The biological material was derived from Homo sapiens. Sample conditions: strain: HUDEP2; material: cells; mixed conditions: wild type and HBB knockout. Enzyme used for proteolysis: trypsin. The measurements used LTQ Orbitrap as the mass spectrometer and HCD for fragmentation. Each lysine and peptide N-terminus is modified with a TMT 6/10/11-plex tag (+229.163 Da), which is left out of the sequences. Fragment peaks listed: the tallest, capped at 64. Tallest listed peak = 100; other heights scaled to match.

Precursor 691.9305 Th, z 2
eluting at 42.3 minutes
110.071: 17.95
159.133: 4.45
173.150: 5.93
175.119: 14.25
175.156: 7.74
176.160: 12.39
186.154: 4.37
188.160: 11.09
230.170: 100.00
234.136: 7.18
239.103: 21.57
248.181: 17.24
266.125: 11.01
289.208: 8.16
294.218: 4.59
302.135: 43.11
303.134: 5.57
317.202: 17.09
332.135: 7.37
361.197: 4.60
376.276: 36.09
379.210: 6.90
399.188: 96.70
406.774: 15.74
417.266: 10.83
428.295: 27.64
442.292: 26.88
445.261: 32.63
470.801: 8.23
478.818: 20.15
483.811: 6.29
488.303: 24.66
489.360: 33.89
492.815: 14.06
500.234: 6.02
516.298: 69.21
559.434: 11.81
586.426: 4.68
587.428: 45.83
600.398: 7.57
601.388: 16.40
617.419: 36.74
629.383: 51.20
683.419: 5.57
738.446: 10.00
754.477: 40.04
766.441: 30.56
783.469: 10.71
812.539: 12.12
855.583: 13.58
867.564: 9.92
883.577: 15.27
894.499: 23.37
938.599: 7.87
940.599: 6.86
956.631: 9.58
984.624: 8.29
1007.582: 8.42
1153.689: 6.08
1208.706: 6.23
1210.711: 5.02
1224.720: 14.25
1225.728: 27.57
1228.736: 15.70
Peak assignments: 110.071 immonium H, 230.170 tag ion, 289.208 a1+, 317.202 b1+, 376.276 y1+, 379.210 internal IHQ, 417.266 a2+, 445.261 b2+, 488.303 a3+, 489.360 y2+, 516.298 b3+, 600.398 y3-NH3+, 601.388 a4+, 617.419 y3+, 629.383 b4+, 683.419 precursor-NH3++, 738.446 a5+, 754.477 y4+, 766.441 b5+, 867.564 y5+, 894.499 b6+, 938.599 y6+, 1007.582 b7+
Assignment: SQAIHQLK
Estimated probability: 0.99
Mods: only the fixed ones
Theoretical neutral mass: 1381.8447 Da
Error: +1.2 ppm
Explained intensity: 49%
Protein match: Lysine--tRNA ligase (KARS1, Q15046)
Taxon: Homo sapiens
Observed mass: 1381.846 Da
Order taken from the database: none